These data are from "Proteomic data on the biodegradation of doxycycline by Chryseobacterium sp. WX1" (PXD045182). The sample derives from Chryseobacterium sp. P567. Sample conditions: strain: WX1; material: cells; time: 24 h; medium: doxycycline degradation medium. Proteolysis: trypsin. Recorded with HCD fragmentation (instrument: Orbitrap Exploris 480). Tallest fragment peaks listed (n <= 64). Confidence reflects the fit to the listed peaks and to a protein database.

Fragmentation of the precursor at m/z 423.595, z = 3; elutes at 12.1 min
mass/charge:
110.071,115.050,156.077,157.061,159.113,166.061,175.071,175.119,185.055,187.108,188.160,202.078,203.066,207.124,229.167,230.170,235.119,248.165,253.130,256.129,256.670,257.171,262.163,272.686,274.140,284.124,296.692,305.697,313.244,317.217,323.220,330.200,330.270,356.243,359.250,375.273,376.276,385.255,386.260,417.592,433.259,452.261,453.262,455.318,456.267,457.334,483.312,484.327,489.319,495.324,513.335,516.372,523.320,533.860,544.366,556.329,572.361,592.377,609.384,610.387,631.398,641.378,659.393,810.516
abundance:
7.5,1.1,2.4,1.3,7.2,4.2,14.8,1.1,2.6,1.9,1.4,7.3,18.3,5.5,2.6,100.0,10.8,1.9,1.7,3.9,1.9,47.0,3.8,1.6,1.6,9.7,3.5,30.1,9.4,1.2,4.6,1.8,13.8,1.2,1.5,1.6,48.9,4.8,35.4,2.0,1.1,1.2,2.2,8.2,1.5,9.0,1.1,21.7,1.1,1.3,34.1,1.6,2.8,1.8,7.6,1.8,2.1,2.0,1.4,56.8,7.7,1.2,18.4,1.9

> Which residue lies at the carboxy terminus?
Lysine, i.e. K.

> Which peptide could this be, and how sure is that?
  DSVK[TMT6plex]PHK[TMT6plex] - 99%

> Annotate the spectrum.
376.276,y1
513.335,y2
257.171,y2^2+
610.387,y3
305.697,y3^2+
484.327,y4^2+
323.220,y4^3+
533.860,y5^2+
356.243,y5^3+
385.255,y6^3+
203.066,b2
659.393,b4
330.200,b4^2+
359.250,y1-NH3
495.324,y2-H2O
592.377,y3-H2O
185.055,b2-H2O
284.124,b3-H2O
641.378,b4-H2O
175.071,a2
274.140,a3
631.398,a4
417.592,precursor-H2O^3+
159.113,int. SV-CO
187.108,int. SV
207.124,int. PH-CO
235.119,int. PH
455.318,int. K[TMT6plex]P
457.334,int. VK[TMT6plex]
544.366,int. SVK[TMT6plex]
110.071,imm(H)
230.170,whole tag